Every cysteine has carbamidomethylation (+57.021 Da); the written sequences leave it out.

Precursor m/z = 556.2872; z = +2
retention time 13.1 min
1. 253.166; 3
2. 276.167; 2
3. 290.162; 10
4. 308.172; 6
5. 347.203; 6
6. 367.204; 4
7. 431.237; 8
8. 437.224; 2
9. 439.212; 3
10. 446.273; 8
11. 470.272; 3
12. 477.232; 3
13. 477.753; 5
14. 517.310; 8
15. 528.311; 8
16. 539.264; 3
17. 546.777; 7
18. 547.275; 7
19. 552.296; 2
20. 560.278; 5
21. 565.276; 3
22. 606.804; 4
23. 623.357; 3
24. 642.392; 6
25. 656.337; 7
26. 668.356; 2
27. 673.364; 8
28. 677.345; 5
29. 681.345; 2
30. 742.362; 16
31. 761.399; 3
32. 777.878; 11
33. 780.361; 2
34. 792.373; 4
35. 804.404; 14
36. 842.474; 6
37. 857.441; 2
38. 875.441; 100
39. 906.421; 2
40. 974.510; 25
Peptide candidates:
  HVAMLEAGQR: 99%
Mods: none
Share of listed intensity explained: 58%
Cleavages seen: 6 of 9
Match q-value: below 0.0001
Protein match: diguanylate cyclase (MXAN_4463, Q1D3Y9)
Residues: 132-141
Organism: Myxococcus xanthus
Observed mass: 1110.560 Da
Residues whose order the peaks leave open: A7-R10
Fragment ions:
* 431.237 = y4
* 560.278 = y5
* 673.364 = y6
* 804.404 = y7
* 875.441 = y8
* 974.510 = y9
* 308.172 = b3
* 439.212 = b4
* 552.296 = b5
* 681.345 = b6
* 656.337 = y6-NH3
* 290.162 = b3-H2O
Likely interfering peptide: LEGHAGPVNDCAVTAR/3 at m/z 556.27, with y3 347.203, y4 446.273, y5 517.310, b6 565.276, y6 677.345, b8 761.399, y7 792.373

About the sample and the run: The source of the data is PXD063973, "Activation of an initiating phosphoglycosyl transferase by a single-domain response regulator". Origin (species): Myxococcus xanthus DK 1622. Experimental condition: strain: DK1622 background; material: cells. Proteins were cut into peptides with trypsin. Setup: Orbitrap Exploris 480, HCD.